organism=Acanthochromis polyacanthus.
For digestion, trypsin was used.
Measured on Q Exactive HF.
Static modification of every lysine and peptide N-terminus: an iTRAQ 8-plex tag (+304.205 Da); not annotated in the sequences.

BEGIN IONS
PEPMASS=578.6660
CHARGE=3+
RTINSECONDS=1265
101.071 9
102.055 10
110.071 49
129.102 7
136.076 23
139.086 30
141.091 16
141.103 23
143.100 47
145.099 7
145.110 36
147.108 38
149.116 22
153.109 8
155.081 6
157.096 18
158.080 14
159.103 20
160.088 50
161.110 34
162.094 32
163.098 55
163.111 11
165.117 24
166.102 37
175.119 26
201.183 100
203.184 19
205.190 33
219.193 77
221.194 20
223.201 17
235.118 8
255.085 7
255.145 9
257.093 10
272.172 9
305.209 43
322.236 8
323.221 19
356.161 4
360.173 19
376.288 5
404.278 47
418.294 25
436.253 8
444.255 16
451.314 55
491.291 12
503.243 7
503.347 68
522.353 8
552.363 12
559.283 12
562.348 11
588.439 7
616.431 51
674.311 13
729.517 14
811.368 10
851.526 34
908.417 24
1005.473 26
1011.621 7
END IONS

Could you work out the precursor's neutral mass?
A neutral mass of 1732.976 Da follows from (m/z − 1.00728) × 3.

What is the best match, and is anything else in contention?
VVIIPPHDDATPR, high, 99%

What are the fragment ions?
H immonium 110.071, y1 175.119, y2-NH3 255.145, y2 272.172, a1 376.288, b1 404.278, y4 444.255, y9++ 503.243, b2 503.347, y5 559.283, a3 588.439, b3 616.431, y6 674.311, b4 729.517, y7 811.368, y8 908.417, y9 1005.473

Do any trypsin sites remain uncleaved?
No, none.

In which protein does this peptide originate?
Signal-induced proliferation-associated 1 like 1 (A0A3Q1FJ46), residues 1064 to 1076 (shared; other genes: 1).

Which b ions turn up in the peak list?
b1, b2, b3 and b4.

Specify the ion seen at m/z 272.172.
m/z 272.172 is due to y2, that is, the last 2 residues (PR), charge 1+.